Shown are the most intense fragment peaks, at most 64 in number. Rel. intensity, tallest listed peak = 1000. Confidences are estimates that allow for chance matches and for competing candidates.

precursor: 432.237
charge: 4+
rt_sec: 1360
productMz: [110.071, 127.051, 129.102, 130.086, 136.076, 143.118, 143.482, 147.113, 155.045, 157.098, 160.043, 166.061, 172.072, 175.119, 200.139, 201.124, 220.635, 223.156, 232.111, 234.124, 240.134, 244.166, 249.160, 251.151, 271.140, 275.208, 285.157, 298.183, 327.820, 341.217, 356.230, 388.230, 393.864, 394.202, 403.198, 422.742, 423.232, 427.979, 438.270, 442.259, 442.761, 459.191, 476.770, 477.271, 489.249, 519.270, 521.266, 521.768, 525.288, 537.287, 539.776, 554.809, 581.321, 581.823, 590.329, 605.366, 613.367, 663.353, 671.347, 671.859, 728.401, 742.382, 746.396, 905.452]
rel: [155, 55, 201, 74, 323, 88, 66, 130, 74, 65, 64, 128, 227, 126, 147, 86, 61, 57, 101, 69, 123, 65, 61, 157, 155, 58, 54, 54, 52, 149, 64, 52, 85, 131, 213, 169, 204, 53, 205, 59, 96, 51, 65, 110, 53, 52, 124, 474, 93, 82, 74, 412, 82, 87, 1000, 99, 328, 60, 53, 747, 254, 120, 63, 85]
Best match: VGNLYAGERAEKPPPK
Posterior probability: 99%
Other contenders: none found
Elemental formula: C77H124N22O23
Matched intensity: 47%
Bonds covered: 9 of 15
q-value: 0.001
Protein match: Condensin complex subunit 1 (dpy-28, Q9U2M1)
Position in protein: 344-359
Protein's organism: Caenorhabditis elegans
Observed mass: 1724.919 Da
Fragment assignments: {"a2": 129.102, "y1-NH3": 130.086, "imm Y": 136.076, "y1": 147.113, "b2": 157.098, "int. GN": 172.072, "y2": 244.166, "b3": 271.140, "int. GNL": 285.157, "y3": 341.217, "precursor-NH3^4+": 427.979, "y4": 438.270, "y10^2+": 554.809, "y11-H2O^2+": 581.321, "y11-H2O^2+ 13C": 581.823, "y11^2+": 590.329, "y12^2+": 671.859, "y13^2+": 728.401}

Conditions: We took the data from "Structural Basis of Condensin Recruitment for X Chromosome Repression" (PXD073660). Derived from Caenorhabditis elegans. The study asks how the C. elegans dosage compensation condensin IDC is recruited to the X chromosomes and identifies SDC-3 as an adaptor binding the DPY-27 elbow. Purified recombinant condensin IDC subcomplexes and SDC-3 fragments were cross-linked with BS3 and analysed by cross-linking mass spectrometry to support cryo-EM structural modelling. Sample conditions: treatment: BS3 cross-linking; dose: 0.5 mM BS3; extract: in-gel trypsin digest of cross-linked bands. Protease for the digest: trypsin. Which instrument? Orbitrap Ascend.